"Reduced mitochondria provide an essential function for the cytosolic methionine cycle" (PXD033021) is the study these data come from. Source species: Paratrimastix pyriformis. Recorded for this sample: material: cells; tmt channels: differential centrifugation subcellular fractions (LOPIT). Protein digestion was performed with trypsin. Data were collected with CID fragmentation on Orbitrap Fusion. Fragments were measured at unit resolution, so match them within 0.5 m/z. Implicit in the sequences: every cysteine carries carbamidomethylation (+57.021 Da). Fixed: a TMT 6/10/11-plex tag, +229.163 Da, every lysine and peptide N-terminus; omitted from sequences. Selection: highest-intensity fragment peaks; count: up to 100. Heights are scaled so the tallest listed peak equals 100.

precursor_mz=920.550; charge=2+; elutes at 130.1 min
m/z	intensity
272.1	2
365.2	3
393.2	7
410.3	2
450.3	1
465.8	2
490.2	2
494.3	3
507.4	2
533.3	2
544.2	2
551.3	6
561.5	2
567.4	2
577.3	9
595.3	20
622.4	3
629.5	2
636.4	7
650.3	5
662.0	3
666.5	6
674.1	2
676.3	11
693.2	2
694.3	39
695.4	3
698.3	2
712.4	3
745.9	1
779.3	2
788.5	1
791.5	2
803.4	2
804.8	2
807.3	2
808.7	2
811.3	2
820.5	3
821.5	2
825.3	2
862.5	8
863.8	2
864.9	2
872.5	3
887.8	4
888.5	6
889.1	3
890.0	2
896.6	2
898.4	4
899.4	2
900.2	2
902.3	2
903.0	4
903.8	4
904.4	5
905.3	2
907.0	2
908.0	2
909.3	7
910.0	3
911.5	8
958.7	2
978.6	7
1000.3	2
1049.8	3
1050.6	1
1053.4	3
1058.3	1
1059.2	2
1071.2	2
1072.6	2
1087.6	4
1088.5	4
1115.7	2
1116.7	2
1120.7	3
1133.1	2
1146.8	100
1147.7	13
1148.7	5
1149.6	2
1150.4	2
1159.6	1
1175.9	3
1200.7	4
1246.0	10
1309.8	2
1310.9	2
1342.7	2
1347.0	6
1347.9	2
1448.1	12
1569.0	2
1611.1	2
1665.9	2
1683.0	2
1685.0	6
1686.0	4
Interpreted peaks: 1146.8 is y11, 694.3 is b4, 595.3 is b3, 1147.7 is y11 13C, 1448.1 is y14, 676.3 is b4-H2O, 1246.0 is y12, 577.3 is b3-H2O, 911.5 is p-H2O++, 862.5 is b6, 978.6 is y9, 393.2 is b1, 1347.0 is y13, 666.5 is a4, 551.3 is y5-H2O, 1200.7 is b9, 1049.8 is y10, 494.3 is b2, 365.2 is a1, 622.4 is y6-H2O, 695.4 is b4 13C, 1569.0 is b13, 674.1 is y13++, 791.5 is b5, 272.1 is y2, 1347.9 is y13 13C, 1050.6 is y10 13C
Proposed peptides:
#1 YTTVPAPLQAALLPR 99%
Mods: only the fixed ones; Calculated monoisotopic mass: 1839.0821 Da; Cleavages seen: 8 of 14; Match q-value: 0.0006; Protein match: Aminoacyl tRNA synthase complex-interacting multifunctional protein 1 (PAPYR_3929, A0ABQ8UN33); Location: 177-191; Species: Paratrimastix pyriformis; Precursor neutral mass: 1839.085 Da; Peptide ends: one end was not made by the enzyme; Stretches of unproven order: P7-Q9, A10-L13, P14-R15